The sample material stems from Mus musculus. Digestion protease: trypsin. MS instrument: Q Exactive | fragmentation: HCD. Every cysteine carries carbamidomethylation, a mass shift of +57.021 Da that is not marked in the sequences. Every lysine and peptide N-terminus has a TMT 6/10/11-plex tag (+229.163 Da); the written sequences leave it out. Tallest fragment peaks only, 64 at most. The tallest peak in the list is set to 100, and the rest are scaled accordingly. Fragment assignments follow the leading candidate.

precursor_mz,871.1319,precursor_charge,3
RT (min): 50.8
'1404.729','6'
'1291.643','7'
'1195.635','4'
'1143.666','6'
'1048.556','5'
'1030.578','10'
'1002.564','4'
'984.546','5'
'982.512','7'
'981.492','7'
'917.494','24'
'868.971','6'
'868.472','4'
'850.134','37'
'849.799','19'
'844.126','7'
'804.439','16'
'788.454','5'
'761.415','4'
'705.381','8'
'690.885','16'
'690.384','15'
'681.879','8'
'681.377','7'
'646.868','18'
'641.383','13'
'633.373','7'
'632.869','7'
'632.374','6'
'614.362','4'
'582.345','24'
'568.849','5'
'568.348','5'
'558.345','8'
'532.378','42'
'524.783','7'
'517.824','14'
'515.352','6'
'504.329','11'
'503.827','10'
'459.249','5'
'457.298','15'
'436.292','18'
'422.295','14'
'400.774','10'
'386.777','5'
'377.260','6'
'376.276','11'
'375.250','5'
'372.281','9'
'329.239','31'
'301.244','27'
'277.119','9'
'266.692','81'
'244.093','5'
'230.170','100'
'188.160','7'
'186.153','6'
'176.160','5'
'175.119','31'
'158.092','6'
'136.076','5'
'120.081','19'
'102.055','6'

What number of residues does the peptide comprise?
18 residues.

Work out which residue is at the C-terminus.
Arginine, R.

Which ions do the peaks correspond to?
175.119: y1 +R | 532.378: y2 +K | 266.692: y2 2+ | 1048.556: y7 | 524.783: y7 2+ | 1291.643: y9 +NE | 1404.729: y10 +L | 329.239: b1 +V | 457.298: b2 +Q | 558.345: b3 +T | 705.381: b4 +M[Oxidation] | 981.492: b6 +FE | 158.092: y1-NH3 | 515.352: y2-NH3 | 917.494: y6-NH3 | 459.249: y6-NH3 2+ | 641.383: b4-CH4SO | 788.454: b5-CH4SO | 1030.578: b7-CH4SO | 1143.666: b8-CH4SO | 301.244: a1 | 849.799: prec-CH4SO 3+ | 102.055: E immonium | 120.081: F immonium | 230.170: tag ion | 850.134: prec-CH4SO 3+ isotope

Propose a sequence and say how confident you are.
VQTM[Oxidation]FEILLNENSEADKR
Reliability: confident